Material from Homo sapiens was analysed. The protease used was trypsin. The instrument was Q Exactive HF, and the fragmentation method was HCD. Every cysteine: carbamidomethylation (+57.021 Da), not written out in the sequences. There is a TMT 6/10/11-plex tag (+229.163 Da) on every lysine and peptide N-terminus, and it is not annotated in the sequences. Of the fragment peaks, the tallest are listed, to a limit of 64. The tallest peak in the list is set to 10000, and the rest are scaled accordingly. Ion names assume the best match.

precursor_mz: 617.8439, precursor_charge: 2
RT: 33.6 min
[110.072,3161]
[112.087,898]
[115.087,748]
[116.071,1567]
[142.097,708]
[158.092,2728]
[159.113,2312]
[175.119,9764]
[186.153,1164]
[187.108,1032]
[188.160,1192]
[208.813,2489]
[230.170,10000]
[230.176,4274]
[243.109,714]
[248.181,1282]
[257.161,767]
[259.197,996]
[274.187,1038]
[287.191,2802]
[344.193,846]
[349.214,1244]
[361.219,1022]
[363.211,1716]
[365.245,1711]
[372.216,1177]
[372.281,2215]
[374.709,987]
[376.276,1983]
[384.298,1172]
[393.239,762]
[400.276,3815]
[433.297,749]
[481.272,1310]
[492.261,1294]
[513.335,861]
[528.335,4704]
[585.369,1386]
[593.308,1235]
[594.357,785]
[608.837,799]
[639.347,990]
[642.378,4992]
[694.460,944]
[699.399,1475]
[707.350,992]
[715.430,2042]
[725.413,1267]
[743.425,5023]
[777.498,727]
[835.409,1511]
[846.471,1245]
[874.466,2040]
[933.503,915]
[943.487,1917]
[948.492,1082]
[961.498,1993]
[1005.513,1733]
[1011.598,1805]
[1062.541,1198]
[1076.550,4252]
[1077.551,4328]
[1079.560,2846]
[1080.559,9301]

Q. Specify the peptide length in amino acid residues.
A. 9 residues long.

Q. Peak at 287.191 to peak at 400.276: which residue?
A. The step is 113.085; leucine or isoleucine (L/I) has residue mass 113.084 and matches it.

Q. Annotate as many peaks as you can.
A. 175.12 y(1)+ +R, 274.19 y(2)+ +V, 361.22 y(3)+ +S, 492.26 y(4)+ +M, 593.31 y(5)+ +T, 707.35 y(6)+ +N, 835.41 y(7)+ +Q, 948.49 y(8)+ +L, 287.19 b(1)+ +G, 400.28 b(2)+ +L, 528.34 b(3)+ +Q, 642.38 b(4)+ +N, 743.43 b(5)+ +T, 874.47 b(6)+ +M, 961.50 b(7)+ +S, 158.09 y(1)-NH3+, 257.16 y(2)-NH3+, 344.19 y(3)-NH3+, 725.41 b(5)-H2O+, 943.49 b(7)-H2O+, 259.20 a(1)+, 372.28 a(2)+, 715.43 a(5)+, 846.47 a(6)+, 933.50 a(7)+, 608.84 precursor-H2O++, 159.11 int. SV-CO, 187.11 int. SV, 243.11 int. QN, 112.09 imm R-NH3, 230.17 tag ion

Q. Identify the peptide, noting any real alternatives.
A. GLQNTMSVR
Confidence: confident

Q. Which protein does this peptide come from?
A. WD repeat-containing protein 36 (WDR36, Q8NI36), residues 376 to 384.

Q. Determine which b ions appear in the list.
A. b1, b2, b3, b4, b5, b6 and b7.

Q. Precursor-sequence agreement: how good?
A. Calc. m/z 617.8424, error +2.4 ppm.

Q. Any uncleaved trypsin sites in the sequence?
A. No missed cleavages.